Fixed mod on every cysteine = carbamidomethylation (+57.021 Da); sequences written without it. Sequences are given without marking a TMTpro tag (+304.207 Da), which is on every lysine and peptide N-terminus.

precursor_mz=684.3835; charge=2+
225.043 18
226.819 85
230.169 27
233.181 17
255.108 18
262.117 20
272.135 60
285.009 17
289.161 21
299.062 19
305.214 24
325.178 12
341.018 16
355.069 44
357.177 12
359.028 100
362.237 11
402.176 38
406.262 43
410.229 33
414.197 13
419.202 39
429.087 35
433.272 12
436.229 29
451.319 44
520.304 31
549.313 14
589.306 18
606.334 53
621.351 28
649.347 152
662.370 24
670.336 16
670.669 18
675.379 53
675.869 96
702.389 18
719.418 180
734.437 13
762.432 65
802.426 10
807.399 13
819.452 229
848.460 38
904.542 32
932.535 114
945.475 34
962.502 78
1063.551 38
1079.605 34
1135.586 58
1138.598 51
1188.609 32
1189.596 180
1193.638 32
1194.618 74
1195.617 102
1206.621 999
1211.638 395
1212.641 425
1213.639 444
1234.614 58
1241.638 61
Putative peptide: TNELGLFNR (prob. 0.65); else TNELGIFNR (prob. 0.35)
Leucine and isoleucine cannot be told apart here.
Fragment assignments, taking the likeliest candidate: b5 (819.452) | y6 (719.418) | b3 (649.347) | b6 (932.535) | parent-NH3²⁺ (675.869) | y8 (962.502) | b4 (762.432) | y2-NH3 (272.135) | y5 (606.334) | parent-H2O²⁺ (675.379) | b1 (406.262) | y3-NH3 (419.202) | y7 (848.460) | y8-NH3 (945.475) | b7 (1079.605) | a6 (904.542) | b8 (1193.638) | b2 (520.304) | y3 (436.229) | a3 (621.351) | tag ion (305.214) | y2 (289.161) | y5-NH3 (589.306) | y6-NH3 (702.389) | y4 (549.313) | int NELG (414.197) | a4 (734.437) | int NEL (357.177) | b5-NH3 (802.426)

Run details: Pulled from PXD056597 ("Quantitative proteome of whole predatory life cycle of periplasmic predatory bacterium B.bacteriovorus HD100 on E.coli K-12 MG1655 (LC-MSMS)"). The specimen is from Bdellovibrio bacteriovorus HD100. Sample details: strain: HD100 and K-12 MG1655; material: cell pellet; genotype: wild type; medium: Ca/HEPES buffer. Digestion protease: trypsin. Run on Orbitrap Fusion Lumos.